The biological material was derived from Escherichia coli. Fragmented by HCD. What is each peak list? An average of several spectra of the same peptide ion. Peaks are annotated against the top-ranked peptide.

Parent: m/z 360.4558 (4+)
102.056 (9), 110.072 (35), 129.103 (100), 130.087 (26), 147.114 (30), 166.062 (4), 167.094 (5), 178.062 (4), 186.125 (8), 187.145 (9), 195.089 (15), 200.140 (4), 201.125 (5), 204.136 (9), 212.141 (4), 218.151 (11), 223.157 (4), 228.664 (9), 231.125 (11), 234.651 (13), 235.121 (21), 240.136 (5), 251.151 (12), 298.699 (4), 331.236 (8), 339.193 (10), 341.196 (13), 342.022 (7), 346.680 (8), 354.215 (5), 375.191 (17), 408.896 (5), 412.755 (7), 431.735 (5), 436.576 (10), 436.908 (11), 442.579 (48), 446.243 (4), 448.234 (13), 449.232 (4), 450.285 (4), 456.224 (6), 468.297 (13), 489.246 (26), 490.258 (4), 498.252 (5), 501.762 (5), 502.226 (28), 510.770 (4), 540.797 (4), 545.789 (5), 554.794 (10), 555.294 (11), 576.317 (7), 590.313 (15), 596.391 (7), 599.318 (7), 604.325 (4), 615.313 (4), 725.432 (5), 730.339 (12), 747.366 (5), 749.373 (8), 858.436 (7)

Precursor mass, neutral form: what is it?
1437.794 Da, obtained as 4 × (m/z − 1.00728).

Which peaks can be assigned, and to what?
y1 +K 147.114; y2 +A 218.151; y3 +L 331.236; y4 +H 468.297; y4^2+ 234.651; y5 +K 596.391; y5^2+ 298.699; y6 +E 725.432; y7^2+ +V 412.755; y10^3+ +RED 408.896; y11^3+ +T 442.579; b3^2+ +LTR 186.125; b5 +ED 615.313; b9^2+ 554.794; y1-H2O 129.103; y1-NH3 130.087; y2-H2O 200.140; y2-NH3 201.125; y4-H2O 450.285; y10-NH3^2+ 604.325; b3-NH3 354.215; b9-H2O^2+ 545.789; a2 187.145; internal-TRED 502.226; imm E 102.056; imm H 110.072; b9^2+ isotope 555.294

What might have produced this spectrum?
LTREDVEKHLAK, near certain

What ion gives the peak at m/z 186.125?
m/z 186.125 is labelled b3^2+, which refers to the first 3 residues (LTR), charge 2+.

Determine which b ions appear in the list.
b3, b5 and b9.